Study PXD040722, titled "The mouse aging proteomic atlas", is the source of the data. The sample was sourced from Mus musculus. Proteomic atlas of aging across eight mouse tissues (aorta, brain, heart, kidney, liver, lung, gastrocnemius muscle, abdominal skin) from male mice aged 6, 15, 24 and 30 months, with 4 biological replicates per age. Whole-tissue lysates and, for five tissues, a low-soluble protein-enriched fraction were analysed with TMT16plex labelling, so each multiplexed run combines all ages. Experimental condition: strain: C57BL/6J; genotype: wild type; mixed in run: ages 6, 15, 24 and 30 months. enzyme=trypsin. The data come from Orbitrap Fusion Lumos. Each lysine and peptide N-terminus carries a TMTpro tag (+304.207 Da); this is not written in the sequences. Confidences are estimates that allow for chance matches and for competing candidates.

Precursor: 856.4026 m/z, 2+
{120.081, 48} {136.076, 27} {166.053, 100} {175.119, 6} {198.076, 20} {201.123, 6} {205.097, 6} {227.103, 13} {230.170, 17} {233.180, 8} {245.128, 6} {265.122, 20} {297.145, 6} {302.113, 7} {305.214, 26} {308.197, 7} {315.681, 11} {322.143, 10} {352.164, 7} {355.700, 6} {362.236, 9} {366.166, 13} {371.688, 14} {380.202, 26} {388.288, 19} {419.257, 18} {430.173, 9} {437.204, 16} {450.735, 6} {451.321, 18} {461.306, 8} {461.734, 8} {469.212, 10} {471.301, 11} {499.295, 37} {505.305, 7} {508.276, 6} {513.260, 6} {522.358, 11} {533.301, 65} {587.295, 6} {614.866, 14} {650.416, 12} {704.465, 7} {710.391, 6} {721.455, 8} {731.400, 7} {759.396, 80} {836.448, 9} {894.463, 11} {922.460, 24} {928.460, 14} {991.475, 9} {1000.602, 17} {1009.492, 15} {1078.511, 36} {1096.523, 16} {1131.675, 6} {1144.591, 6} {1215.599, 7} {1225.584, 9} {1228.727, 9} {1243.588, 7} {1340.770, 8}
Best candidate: NNPEYSSFFGVM[Oxidation] (0.99)
Modified residues: oxidation on M12
Elemental formula: C71[13C]7H111N15[15N]2O24S
Calculated mass: 1710.7884 Da
Precursor error: +1.3 ppm
Explained intensity: 57%
Bond coverage: 10 of 11
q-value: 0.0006
Measured neutral mass: 1710.791 Da
Specificity: one end was not made by the enzyme
Identified fragments: y1 166.053; b4 759.396; b2 533.301; imm. F 120.081; b7-H2O 1078.511; imm. Y 136.076; whole tag 305.214; b5 922.460; y2 265.122; b1 419.257; b7 1096.523; b6 1009.492; PE internal 227.103; a5 894.463; y3 322.143; y4 469.212; b6-H2O 991.475; b8-H2O 1225.584; a8 1215.599; b8 1243.588; FFG internal 352.164; a2 505.305; a4 731.400; y2-CH4SO 201.123; FG internal 205.097